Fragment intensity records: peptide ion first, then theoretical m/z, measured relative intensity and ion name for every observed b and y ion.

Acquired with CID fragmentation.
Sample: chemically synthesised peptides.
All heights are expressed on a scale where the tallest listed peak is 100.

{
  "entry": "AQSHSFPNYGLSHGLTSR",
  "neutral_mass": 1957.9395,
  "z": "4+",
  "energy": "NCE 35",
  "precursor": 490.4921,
  "mzs": [175.119, 182.103, 200.103, 224.126, 253.137, 256.117, 262.151, 267.156, 287.135, 309.838, 329.651, 335.685, 363.199, 364.193, 378.177, 379.201, 402.207, 424.194, 434.558, 435.743, 464.254, 476.221, 476.283, 483.581, 495.229, 511.226, 512.592, 516.730, 533.304, 545.241, 545.786, 558.278, 566.606, 587.289, 595.617, 601.783, 602.807, 629.975, 645.299, 651.333, 658.294, 670.363, 742.339, 755.347, 757.395, 768.384, 849.405, 869.390, 870.479, 880.429, 927.501, 1032.453, 1089.475, 1090.564],
  "intensities": [1, 1, 4, 1, 1, 1, 2, 1, 1, 1, 6, 3, 3, 13, 4, 10, 2, 3, 100, 18, 64, 6, 6, 9, 1, 1, 1, 19, 5, 2, 54, 2, 1, 51, 2, 2, 12, 6, 1, 26, 21, 7, 1, 1, 1, 3, 1, 7, 2, 1, 1, 1, 1, 1],
  "label": ["y1", "y3++", "b2", "y6+++", "y7+++", "b5++", "y2", "y5++", "b3", "y9+++", "b6++", "y6++", "y3", "y10+++", "b7++", "y7++", "y11+++", "b4", "y12+++", "y8++", "y9++", "b13+++", "y4", "y13+++", "b14+++", "b5", "y14+++", "b9++", "y5", "b10++", "y10++", "y15+++", "b16+++", "y16+++", "b17+++", "b11++", "y11++", "y17+++", "b12++", "y12++", "b6", "y6", "b14++", "b7", "y7", "y14++", "b16++", "b8", "y8", "y16++", "y9", "b9", "b10", "y10"]
}

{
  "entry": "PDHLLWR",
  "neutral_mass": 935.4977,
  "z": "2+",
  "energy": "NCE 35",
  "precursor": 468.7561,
  "mzs": [175.119, 213.087, 232.119, 294.187, 350.146, 361.198, 362.716, 381.700, 420.230, 463.230, 474.282, 576.314, 587.366, 724.425, 762.393, 839.452],
  "intensities": [5, 5, 1, 1, 10, 14, 100, 1, 11, 5, 25, 8, 27, 31, 5, 5],
  "label": ["y1", "b2", "b4++", "y4++", "b3", "y2", "y5++", "b6++", "y6++", "b4", "y3", "b5", "y4", "y5", "b6", "y6"]
}

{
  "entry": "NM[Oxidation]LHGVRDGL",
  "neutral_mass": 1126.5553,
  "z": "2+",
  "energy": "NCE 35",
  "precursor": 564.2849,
  "mzs": [189.123, 262.086, 280.164, 285.129, 304.150, 375.170, 377.204, 412.713, 433.746, 460.251, 470.227, 498.738, 507.263, 512.229, 559.320, 569.250, 616.341, 668.318, 753.400, 824.420, 866.484, 939.447, 996.468, 1013.520],
  "intensities": [1, 33, 1, 1, 1, 14, 17, 13, 17, 29, 31, 85, 11, 46, 4, 1, 100, 16, 83, 1, 39, 1, 2, 1],
  "label": ["y2", "b2", "y5++", "b5++", "y3", "b3", "y7++", "b7++", "y8++", "y4", "b8++", "b9++", "y9++", "b4", "y5", "b5", "y6", "b6", "y7", "b7", "y8", "b8", "b9", "y9"]
}